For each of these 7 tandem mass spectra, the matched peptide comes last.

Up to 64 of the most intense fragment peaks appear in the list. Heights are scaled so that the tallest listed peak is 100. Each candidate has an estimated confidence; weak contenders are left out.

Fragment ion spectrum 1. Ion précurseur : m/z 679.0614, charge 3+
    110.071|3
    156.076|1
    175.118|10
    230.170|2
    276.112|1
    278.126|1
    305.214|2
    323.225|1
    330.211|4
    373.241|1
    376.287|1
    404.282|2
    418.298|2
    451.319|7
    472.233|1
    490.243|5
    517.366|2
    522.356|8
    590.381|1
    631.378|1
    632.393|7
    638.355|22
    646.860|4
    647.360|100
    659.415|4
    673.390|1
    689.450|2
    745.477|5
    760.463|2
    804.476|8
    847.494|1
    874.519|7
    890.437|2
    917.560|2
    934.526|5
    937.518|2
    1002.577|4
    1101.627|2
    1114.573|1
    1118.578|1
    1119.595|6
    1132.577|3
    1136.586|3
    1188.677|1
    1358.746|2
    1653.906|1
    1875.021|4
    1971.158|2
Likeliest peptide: [+304.2071]-LSRPFQNQTHAK[+304.2071]
Conf.: secure
Interpreted peaks:
  451.319 y1
  522.356 y2
  659.415 y3
  330.211 y3++
  760.463 y4
  418.298 b1
  638.355 b8++
  1358.746 b9-H2O
  673.390 precursor-NH3+++
  110.071 Imm-H
  305.214 tag ion

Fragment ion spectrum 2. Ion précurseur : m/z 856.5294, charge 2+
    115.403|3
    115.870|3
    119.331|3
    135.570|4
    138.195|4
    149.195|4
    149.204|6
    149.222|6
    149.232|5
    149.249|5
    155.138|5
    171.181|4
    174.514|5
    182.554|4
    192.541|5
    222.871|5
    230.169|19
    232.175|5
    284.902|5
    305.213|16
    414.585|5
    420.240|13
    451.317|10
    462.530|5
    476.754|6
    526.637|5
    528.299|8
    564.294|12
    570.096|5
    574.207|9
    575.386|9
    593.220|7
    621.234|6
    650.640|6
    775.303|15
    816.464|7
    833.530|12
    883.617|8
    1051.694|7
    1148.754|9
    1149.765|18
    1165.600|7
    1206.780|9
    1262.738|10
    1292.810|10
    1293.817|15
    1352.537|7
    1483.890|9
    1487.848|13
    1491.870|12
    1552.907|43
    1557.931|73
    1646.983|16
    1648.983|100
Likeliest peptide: [+304.2071]-DSGPPAK[+304.2071]K[+304.2071]
Conf.: probable
Interpreted peaks:
  451.317 y1
  883.617 y2
  1051.694 y4
  1148.754 y5
  1292.810 y7
  420.240 b1
  564.294 b3
  305.213 tag ion
  1293.817 y7 isotope

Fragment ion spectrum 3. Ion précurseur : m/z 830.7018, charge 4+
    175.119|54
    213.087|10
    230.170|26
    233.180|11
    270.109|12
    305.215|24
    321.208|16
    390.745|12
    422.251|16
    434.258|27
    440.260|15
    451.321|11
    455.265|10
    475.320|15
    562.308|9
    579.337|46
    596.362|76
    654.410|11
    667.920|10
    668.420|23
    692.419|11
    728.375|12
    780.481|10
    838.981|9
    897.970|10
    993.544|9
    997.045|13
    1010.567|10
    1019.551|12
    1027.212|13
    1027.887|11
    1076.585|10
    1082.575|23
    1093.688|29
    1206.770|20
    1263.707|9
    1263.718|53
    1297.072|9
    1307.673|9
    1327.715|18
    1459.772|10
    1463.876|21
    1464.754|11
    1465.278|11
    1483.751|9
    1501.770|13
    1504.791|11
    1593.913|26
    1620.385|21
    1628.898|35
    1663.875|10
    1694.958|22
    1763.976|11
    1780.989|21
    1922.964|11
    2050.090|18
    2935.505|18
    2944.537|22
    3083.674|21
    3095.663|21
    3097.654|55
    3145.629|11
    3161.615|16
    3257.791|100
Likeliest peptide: [+304.2071]-EVK[+304.2071]QLQEETSPDGIM[+15.9949]TEALPPARR
Conf.: secure
Interpreted peaks:
  175.119 y1
  596.362 y5
  780.481 y7
  390.745 y7++
  455.265 y8++
  1010.567 y9
  1327.715 y12
  434.258 b1
  1093.688 b4
  1206.770 b5
  667.920 b6++
  1463.876 b7
  1780.989 b10
  997.045 b12++
  2050.090 b13
  1459.772 b21++
  3145.629 b23
  579.337 y5-NH3
  692.419 y6-NH3
  993.544 y9-NH3
  1263.718 y12-CH4SO
  1663.875 y16-CH4SO
  838.981 b9-NH3++
  1763.976 b10-NH3
  270.109 PDG internal
  422.251 PPAR internal
  305.215 tag ion

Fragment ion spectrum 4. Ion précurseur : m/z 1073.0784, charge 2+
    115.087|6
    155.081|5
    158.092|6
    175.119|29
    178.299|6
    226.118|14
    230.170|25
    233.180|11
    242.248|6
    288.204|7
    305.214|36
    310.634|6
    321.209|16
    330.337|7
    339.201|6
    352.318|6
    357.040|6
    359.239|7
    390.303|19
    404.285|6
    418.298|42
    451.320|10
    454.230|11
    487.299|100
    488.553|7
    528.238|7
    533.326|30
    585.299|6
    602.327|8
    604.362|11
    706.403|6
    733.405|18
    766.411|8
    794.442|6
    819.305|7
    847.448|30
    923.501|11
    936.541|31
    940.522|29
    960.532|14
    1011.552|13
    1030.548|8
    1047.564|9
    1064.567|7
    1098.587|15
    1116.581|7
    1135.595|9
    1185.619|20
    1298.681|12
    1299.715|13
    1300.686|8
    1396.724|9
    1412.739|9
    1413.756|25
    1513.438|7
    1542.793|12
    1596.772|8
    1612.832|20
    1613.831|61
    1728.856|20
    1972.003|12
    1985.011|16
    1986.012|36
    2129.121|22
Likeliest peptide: [+304.2071]-IDAENLSSAPQLDQALR
Conf.: secure
Interpreted peaks:
  175.119 y1
  288.204 y2
  359.239 y3
  487.299 y4
  602.327 y5
  940.522 y8
  1011.552 y9
  1098.587 y10
  1185.619 y11
  1412.739 y13
  1612.832 y15
  418.298 b1
  533.326 b2
  604.362 b3
  733.405 b4
  847.448 b5
  960.532 b6
  1047.564 b7
  158.092 y1-NH3
  585.299 y5-NH3
  923.501 y8-NH3
  1116.581 b8-H2O
  390.303 a1
  1064.567 precursor-NH3++
  226.118 PQ internal
  339.201 PQL internal
  454.230 PQLD internal
  305.214 tag ion

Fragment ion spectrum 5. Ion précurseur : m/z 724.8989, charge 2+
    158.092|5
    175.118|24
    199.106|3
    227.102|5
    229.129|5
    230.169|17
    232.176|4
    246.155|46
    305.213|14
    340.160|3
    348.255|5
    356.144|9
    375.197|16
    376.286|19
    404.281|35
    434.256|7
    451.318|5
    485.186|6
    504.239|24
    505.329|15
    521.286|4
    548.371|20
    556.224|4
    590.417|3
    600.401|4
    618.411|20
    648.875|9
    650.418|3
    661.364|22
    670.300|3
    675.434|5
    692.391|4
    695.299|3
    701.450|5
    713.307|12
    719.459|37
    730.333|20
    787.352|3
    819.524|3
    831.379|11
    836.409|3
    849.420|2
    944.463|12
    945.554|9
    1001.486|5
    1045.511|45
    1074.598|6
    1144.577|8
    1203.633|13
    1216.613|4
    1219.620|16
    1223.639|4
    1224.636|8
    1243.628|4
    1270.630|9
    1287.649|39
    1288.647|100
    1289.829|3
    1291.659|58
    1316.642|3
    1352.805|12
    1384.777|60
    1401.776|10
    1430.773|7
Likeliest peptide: [+304.2071]-VTLTPEEEAR
Conf.: secure
Interpreted peaks:
  175.118 y1
  246.155 y2
  375.197 y3
  504.239 y4
  730.333 y6
  831.379 y7
  944.463 y8
  1045.511 y9
  404.281 b1
  505.329 b2
  618.411 b3
  719.459 b4
  945.554 b6
  1074.598 b7
  1203.633 b8
  158.092 y1-NH3
  229.129 y2-NH3
  713.307 y6-NH3
  600.401 b3-H2O
  701.450 b4-H2O
  376.286 a1
  590.417 a3
  199.106 TP internal
  227.102 PE internal
  356.144 PEE internal
  485.186 PEEE internal
  556.224 PEEEA internal
  305.213 tag ion

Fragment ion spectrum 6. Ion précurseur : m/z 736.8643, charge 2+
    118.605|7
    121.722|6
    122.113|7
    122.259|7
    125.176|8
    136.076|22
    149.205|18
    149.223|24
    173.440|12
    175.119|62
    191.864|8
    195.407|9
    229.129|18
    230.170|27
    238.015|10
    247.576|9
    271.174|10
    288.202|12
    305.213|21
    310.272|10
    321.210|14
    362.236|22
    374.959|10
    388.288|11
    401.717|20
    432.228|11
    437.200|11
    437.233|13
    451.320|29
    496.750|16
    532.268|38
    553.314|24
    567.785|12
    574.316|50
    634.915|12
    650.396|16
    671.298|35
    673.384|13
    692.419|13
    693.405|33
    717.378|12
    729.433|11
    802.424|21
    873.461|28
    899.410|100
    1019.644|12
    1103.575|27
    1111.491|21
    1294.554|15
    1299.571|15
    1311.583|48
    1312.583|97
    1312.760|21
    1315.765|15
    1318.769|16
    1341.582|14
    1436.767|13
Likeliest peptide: [+304.2071]-GPDVEAYC[+45.9877]LR
Conf.: probable
Interpreted peaks:
  175.119 y1
  288.202 y2
  437.200 y3
  671.298 y5
  899.410 y7
  1111.491 y9
  362.236 b1
  574.316 b3
  673.384 b4
  802.424 b5
  873.461 b6
  271.174 y2-NH3
  136.076 Imm-Y
  305.213 tag ion

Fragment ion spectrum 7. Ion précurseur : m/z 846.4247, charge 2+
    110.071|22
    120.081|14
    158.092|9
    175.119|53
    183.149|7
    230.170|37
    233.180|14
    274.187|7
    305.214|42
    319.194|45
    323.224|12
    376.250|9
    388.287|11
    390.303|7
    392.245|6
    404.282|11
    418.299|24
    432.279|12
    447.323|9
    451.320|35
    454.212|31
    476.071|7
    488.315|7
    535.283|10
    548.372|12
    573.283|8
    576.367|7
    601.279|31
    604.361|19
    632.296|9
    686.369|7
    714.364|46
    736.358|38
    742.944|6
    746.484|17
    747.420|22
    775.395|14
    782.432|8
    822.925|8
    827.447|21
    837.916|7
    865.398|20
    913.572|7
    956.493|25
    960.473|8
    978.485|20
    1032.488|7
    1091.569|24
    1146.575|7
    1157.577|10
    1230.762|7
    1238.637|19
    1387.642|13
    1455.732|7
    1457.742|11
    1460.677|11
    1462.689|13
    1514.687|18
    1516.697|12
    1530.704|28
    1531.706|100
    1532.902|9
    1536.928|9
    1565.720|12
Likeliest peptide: [+304.2071]-C[+45.9877]FLLESNSSSVR
Conf.: probable
Interpreted peaks:
  175.119 y1
  274.187 y2
  535.283 y5
  736.358 y7
  865.398 y8
  978.485 y9
  1091.569 y10
  1238.637 y11
  454.212 b1
  601.279 b2
  714.364 b3
  827.447 b4
  956.493 b5
  158.092 y1-NH3
  632.296 y6-NH3
  960.473 y9-H2O
  573.283 a2
  686.369 a3
  837.916 precursor-NH3++
  120.081 Imm-F
  305.214 tag ion

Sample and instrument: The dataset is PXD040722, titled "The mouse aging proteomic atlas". The specimen is from Mus musculus. Proteomic atlas of aging across eight mouse tissues (aorta, brain, heart, kidney, liver, lung, gastrocnemius muscle, abdominal skin) from male mice aged 6, 15, 24 and 30 months, with 4 biological replicates per age. Whole-tissue lysates and, for five tissues, a low-soluble protein-enriched fraction were analysed with TMT16plex labelling, so each multiplexed run combines all ages. For digestion, trypsin was used. Analysis was carried out on Orbitrap Fusion Lumos.